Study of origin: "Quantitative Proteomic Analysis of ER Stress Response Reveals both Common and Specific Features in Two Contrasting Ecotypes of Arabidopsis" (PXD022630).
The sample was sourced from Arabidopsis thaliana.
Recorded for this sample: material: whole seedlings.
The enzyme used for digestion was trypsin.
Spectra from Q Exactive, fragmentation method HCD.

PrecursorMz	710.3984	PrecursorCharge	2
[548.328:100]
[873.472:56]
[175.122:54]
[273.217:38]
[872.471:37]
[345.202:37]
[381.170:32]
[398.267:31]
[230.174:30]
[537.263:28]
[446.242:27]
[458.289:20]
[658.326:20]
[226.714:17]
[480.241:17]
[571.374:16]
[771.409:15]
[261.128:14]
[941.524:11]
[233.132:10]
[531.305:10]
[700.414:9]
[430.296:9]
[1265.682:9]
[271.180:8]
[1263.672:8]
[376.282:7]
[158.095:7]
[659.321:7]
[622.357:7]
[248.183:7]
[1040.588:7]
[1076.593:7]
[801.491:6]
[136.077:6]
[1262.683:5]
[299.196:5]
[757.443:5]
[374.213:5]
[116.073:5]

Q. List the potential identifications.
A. (+229.16)-DILEGDPYLR (0.99)

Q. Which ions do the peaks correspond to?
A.
mz,ion
136.077,immonium Y
158.095,y1-NH3
175.122,y1
230.174,whole tag
233.132,internal-PY-CO
261.128,internal-PY
271.180,y2-NH3
345.202,b1
374.213,internal-PYL
430.296,a2
458.289,b2
531.305,y4-NH3
548.328,y4
571.374,b3
700.414,b4
757.443,b5
872.471,b6

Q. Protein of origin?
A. Phosphoenolpyruvate carboxylase 2 (PPC2, Q5GM68), residues 872 to 881; the same sequence is also encoded elsewhere (other genes: 2).

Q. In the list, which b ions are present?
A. b1, b2, b3, b4, b5 and b6.

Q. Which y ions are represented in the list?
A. y1 and y4.